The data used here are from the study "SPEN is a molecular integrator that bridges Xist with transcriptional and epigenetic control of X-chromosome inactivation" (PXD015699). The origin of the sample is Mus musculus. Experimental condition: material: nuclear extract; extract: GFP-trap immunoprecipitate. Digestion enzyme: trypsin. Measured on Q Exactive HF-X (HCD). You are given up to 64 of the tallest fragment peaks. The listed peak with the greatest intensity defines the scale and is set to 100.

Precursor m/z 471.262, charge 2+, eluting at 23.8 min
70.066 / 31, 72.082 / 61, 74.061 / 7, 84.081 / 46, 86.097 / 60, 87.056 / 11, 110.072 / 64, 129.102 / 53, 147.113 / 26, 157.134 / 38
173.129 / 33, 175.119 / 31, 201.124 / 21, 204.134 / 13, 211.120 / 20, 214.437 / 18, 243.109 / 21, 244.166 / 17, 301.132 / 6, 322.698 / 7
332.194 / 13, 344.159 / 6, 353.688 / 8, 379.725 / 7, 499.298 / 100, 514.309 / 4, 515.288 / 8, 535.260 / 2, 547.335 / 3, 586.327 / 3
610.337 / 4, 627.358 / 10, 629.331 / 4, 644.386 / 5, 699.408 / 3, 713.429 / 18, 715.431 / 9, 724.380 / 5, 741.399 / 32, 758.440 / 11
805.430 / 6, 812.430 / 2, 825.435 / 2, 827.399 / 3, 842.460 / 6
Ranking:
1. VTNQPLGGR (99%)
Molecular formula: C39H68N14O13 | Calculated monoisotopic mass: 940.5090 Da | Explained intensity: 50% | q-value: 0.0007 | Residues whose order the peaks leave open: V1-T2, P5-G8
Peak identities: {"175.12": "y1 +R", "499.30": "y5", "627.36": "y6 +Q", "741.40": "y7 +N", "201.12": "b2 +VT", "610.34": "y6-NH3", "724.38": "y7-NH3", "173.13": "a2", "243.11": "int(NQ)", "344.16": "int(TNQ)", "70.07": "imm. P", "72.08": "imm. V", "74.06": "imm. T", "86.10": "imm. L/I", "87.06": "imm. N"}